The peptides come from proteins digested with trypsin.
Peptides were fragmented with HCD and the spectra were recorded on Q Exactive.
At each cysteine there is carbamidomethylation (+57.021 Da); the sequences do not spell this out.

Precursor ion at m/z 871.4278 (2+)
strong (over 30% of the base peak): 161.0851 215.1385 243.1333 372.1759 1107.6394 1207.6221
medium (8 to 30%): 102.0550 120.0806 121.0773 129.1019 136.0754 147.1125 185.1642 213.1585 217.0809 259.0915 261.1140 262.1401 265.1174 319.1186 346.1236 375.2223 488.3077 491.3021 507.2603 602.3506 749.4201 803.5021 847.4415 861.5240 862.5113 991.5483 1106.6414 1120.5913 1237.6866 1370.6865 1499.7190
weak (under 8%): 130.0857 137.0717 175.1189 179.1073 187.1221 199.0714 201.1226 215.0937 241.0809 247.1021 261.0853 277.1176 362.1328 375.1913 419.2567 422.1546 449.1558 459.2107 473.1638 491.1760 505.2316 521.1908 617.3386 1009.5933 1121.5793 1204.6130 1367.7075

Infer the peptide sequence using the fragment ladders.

The precursor ion at m/z 871.4278 carries charge 2+, so its neutral mass is 1740.841 Da.

Stepping through the y ions from the C-terminus, beginning from water plus a proton (19.018):
y1 147.1125: +128.0947 = K
y2 262.1401: +115.0276 = D
y3 375.2223: +113.0822 = L/I
y4 488.3077: +113.0854 = L/I
y5 602.3506: +114.0429 = N
y6 749.4201: +147.0695 = F
y7 862.5113: +113.0912 = L/I
y8 991.5483: +129.0370 = E
y9 1120.5913: +129.0430 = E
y10 1207.6221: +87.0308 = S
y11 1370.6865: +163.0644 = Y
y12 1499.7190: +129.0325 = E
From the last y ion to the intact peptide (MH+): 242.13 = possibly E + L/I, or K + N (order not shown)

b series read N-terminus first; origin at a proton (1.007):
b2 243.1333: +242.1260 = possibly E + L/I, or K + N (order not shown)
b3 372.1759: +129.0426 = E

Putting the steps together: [gap 242.1260]EYSEELFNLLDK. This is not a full sequence. Each L may be isoleucine.

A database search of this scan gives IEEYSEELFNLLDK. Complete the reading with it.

242.1260 Da is IE, whose residues add up to 242.127.
Total: 1740.846 Da calculated, 1740.841 Da from the precursor.

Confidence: near certain
Peak identities:
- y1, 147.1125
- y2, 262.1401
- y3, 375.2223
- y4, 488.3077
- y5, 602.3506
- y6, 749.4201
- y7, 862.5113
- y8, 991.5483
- y9, 1120.5913
- y10, 1207.6221
- y11, 1370.6865
- y12, 1499.7190
- b2, 243.1333
- b3, 372.1759
- y1-H2O, 129.1019
- y1-NH3, 130.0857
- a2, 215.1385
- int SE-H2O, 199.0714
- int SE, 217.0809
- int EE-H2O, 241.0809
- int EE, 259.0915
- int SEE, 346.1236
- int EEY, 422.1546
- int SEEL, 459.2107
- imm E, 102.0550
- imm F, 120.0806
- imm Y, 136.0754